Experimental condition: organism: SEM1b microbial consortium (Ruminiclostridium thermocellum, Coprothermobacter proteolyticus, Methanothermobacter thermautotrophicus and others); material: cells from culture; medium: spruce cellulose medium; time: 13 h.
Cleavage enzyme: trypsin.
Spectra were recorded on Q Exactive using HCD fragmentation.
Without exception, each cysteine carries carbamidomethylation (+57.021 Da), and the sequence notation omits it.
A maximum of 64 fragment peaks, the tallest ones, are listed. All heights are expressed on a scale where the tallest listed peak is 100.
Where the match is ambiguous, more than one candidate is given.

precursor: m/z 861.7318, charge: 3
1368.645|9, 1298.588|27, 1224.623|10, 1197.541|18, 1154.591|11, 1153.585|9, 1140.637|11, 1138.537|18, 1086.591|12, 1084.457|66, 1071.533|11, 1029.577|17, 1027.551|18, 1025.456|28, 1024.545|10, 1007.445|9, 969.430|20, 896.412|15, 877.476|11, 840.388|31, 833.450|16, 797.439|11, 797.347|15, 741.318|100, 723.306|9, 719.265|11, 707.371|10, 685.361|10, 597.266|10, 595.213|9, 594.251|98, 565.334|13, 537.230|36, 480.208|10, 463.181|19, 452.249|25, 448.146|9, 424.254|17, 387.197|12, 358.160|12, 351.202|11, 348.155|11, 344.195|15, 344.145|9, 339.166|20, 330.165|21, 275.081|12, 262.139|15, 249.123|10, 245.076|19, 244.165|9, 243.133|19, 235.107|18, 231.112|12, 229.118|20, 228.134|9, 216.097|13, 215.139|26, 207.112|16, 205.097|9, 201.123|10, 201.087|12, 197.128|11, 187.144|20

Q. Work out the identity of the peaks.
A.
| m/z | ion |
|---|---|
| 187.144 | int. TI-28 |
| 197.128 | int. TI-18 |
| 201.087 | int. AE |
| 201.123 | int. EV-28 |
| 205.097 | int. FG |
| 207.112 | a2 |
| 215.139 | int. TI |
| 216.097 | int. SQ |
| 229.118 | int. EV |
| 231.112 | int. FT-18 |
| 235.107 | b2 |
| 243.133 | int. EL |
| 245.076 | int. DE |
| 249.123 | int. FT |
| 262.139 | y2 |
| 330.165 | int. TID |
| 344.145 | int. DEV |
| 348.155 | int. FAE |
| 358.160 | int. EVE |
| 448.146 | int. GGW(+31.99)D |
| 463.181 | y3-17 |
| 480.208 | y3 |
| 537.230 | y4 |
| 594.251 | y5 |
| 597.266 | b5 |
| 723.306 | y6-18 |
| 741.318 | y6 |
| 797.347 | b7 |
| 840.388 | y7 |
| 896.412 | b8 |
| 969.430 | y8 |
| 1007.445 | b9-18 |
| 1025.456 | b9 |
| 1084.457 | y9 |
| 1138.537 | b10 |
| 1197.541 | y10 |
| 1298.588 | y11 |
| 1368.645 | b12-18 |

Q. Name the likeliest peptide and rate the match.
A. YASQFAEVELFTIDEVFGGW(+31.99)DK
Match probability: 90%

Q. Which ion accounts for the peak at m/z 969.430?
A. The identity of the m/z 969.430 peak is y8: the last 8 residues (EVFGGWDK), charge 1+.